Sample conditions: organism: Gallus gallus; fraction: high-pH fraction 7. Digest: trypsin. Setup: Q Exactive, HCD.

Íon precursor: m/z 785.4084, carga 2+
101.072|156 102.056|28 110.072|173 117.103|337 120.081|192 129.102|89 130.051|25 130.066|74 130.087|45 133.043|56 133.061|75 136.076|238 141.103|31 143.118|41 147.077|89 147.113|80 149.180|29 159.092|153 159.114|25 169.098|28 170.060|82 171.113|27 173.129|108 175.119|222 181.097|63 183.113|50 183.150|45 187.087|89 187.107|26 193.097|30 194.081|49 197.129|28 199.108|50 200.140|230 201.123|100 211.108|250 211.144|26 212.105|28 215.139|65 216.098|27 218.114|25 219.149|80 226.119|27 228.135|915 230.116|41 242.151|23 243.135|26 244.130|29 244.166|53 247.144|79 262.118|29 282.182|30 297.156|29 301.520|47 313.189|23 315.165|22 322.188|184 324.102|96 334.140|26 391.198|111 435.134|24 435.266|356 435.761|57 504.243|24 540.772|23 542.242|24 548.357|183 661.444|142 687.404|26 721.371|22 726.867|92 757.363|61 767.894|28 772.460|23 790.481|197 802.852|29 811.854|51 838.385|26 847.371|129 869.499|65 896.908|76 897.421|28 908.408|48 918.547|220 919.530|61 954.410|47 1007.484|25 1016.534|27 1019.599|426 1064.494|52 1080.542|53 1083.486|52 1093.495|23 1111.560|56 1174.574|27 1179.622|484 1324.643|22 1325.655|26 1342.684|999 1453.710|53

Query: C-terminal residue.
Arginine, R.

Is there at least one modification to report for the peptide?
Reportable modification: yes; carbamidomethylation on C4.

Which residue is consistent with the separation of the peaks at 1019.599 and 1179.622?
Delta = 160.023; match: cysteine (C) with carbamidomethylation (residue mass 160.031).

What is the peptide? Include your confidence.
VQYC[+57.0215]TQEIIIFR
Posterior probability: 99%

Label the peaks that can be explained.
175.119 is y1, 322.188 is y2, 548.357 is y4, 661.444 is y5, 790.481 is y6, 918.547 is y7, 1019.599 is y8, 1179.622 is y9, 1342.684 is y10, 228.135 is b2, 391.198 is b3, 1325.655 is y10-17, 1453.710 is y11-17, 726.867 is y11-18^2, 211.108 is b2-17, 200.140 is a2, 212.105 is internal-TQ-18, 215.139 is internal-EI-28, 230.116 is internal-TQ, 243.135 is internal-EI, 324.102 is internal-YC[+57.0215], 101.072 is Imm-Q, 102.056 is Imm-E, 120.081 is Imm-F, 133.043 is Imm-C(cam), 136.076 is Imm-Y